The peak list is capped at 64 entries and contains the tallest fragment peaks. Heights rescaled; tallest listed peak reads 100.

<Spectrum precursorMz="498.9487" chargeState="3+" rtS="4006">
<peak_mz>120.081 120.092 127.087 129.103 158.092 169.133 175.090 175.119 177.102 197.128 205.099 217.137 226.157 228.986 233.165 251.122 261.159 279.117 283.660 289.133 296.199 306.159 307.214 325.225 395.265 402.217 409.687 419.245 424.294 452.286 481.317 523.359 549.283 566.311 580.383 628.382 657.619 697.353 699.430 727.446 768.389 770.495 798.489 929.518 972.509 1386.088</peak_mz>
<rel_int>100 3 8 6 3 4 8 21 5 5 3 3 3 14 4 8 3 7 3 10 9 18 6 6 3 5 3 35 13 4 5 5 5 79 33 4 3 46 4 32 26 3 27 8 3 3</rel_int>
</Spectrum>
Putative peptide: KPVVVGFAMFLMR
ID confidence: 0.99
Modifications: none
Calculated monoisotopic mass: 1493.8251 Da
Precursor error: -0.5 ppm
Bond coverage: 11 of 12
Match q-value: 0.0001
Observed mass: 1493.824 Da
Peak labels: 175.119 -> y1 | 306.159 -> y2 | 419.245 -> y3 | 566.311 -> y4 | 283.660 -> y4++ | 697.353 -> y5 | 768.389 -> y6 | 226.157 -> b2 | 325.225 -> b3 | 424.294 -> b4 | 523.359 -> b5 | 580.383 -> b6 | 727.446 -> b7 | 798.489 -> b8 | 929.518 -> b9 | 158.092 -> y1-NH3 | 289.133 -> y2-NH3 | 402.217 -> y3-NH3 | 549.283 -> y4-NH3 | 307.214 -> b3-H2O | 770.495 -> a8 | 169.133 -> int PV-CO | 177.102 -> int GF-CO | 197.128 -> int PV | 205.099 -> int GF | 233.165 -> int FL-CO | 251.122 -> int MF-CO | 261.159 -> int FL | 279.117 -> int MF | 296.199 -> int PVV | 395.265 -> int PVVV | 452.286 -> int PVVVG | 120.081 -> F immonium

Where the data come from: Sample details: organism: Metallosphaera javensis; material: whole cells; treatment: none (host monoculture). Digested with trypsin. Precursors were fragmented using HCD; instrument: Orbitrap Exploris 480.